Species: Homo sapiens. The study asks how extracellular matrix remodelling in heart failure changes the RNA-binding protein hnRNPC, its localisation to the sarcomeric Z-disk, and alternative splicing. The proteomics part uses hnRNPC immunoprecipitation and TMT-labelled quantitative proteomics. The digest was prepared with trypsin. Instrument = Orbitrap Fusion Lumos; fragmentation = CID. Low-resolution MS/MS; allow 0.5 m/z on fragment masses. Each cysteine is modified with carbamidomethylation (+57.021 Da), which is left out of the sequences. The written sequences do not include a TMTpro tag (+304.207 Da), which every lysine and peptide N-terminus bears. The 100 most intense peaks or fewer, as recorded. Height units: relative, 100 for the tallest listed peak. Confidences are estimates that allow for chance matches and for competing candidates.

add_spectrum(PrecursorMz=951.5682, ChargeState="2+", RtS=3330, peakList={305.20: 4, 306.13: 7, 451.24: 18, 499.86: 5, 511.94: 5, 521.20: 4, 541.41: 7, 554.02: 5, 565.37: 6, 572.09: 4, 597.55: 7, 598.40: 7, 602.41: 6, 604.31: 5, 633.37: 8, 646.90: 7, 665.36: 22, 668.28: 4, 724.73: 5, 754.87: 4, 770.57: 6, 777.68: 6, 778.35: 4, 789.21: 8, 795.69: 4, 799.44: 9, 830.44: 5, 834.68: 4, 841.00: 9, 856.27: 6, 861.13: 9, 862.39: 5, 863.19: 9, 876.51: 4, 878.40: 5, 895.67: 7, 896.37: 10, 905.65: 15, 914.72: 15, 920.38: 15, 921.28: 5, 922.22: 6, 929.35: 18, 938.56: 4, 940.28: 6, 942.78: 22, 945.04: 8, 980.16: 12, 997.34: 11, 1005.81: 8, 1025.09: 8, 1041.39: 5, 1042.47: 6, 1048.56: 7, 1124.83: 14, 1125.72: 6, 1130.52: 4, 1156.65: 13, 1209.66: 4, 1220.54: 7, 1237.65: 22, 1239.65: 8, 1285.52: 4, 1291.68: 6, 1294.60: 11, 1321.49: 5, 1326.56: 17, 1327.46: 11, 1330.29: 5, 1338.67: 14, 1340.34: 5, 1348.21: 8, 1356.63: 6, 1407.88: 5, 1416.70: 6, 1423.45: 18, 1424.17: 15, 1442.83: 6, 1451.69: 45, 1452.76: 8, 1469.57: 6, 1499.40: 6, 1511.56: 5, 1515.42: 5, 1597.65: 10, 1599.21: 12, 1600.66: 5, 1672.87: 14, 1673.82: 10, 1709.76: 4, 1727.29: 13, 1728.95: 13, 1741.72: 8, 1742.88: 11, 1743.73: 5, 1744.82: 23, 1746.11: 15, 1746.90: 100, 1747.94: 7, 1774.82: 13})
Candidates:
  RDTGQYVLTLK (95%)
Modified residues: only the fixed ones
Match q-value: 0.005
Protein: Titin (TTN, Q8WZ42)
Residues: 26782-26792
Measured neutral mass: 1901.122 Da
Order not fixed by the main ion series: R1-Q5, Y6-V7
Peak assignments: 451.24 y1 | 665.36 y3 | 778.35 y4 | 862.39 b5 | 942.78 prec-H2O^2+ | 1209.66 a8 | 1220.54 b8-NH3 | 1237.65 b8 | 1338.67 b9 | 1451.69 b10 | 1452.76 b10 13C